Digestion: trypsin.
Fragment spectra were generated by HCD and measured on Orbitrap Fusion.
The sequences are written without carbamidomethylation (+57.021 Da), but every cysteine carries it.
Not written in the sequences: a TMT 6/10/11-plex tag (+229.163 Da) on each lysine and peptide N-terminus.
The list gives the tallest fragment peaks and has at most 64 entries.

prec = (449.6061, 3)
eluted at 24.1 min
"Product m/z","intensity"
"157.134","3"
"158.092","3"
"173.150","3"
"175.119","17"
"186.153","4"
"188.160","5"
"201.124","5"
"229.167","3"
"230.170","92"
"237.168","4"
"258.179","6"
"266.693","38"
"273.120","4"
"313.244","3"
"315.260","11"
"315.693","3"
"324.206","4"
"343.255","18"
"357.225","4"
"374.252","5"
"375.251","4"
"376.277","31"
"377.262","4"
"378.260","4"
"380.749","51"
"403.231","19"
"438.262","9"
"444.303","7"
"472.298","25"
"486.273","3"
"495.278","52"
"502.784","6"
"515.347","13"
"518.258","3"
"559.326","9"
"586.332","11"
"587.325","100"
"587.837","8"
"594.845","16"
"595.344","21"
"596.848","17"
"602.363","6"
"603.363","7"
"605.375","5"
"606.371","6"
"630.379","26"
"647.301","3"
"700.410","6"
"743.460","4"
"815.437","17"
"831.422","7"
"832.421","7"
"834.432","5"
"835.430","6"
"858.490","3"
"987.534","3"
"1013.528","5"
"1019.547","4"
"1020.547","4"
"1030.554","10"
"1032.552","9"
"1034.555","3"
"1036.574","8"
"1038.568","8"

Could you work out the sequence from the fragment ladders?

Charge 3+ and m/z 449.6061 put the neutral mass of the precursor at 1345.796 Da.

We read the b series from the N-terminus, starting from a proton (1.007):
b1 343.255: +342.248 = L/I with the terminal +229.16
b2 472.298: +129.043 = E
b3 587.325: +115.027 = D
b4 700.410: +113.085 = L/I
b5 815.437: +115.027 = D
From the end of the b ladder to the whole peptide (MH+, less water): 513.36 = tentatively K(+229.16) + R, order unknown

Together the steps give LEDLD(513.36 Da), with each open stretch written as its mass. I and L are not distinguished.

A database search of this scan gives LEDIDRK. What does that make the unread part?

RK(tmt) accounts for the 513.36 gap (calc. 513.359).
Its calculated mass is 1345.797 Da, and the precursor gives 1345.796.

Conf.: 99%
Matched peaks: 587.325 [b3], 230.170 [cleaved tag], 380.749 [y4^2], 266.693 [y2^2], 376.277 [y1], 630.379 [y3-NH3], 472.298 [b2], 343.255 [b1], 815.437 [b5], 515.347 [y2-NH3], 315.260 [a1], 438.262 [y5^2], 559.326 [a3], 444.303 [a2], 258.179 [y2-NH3^2], 700.410 [b4], 502.784 [y6^2], 743.460 [y4-NH3], 324.206 [y3^2], 858.490 [y5-NH3], 486.273 [b6^2], 987.534 [y6-NH3], 315.693 [y3-NH3^2]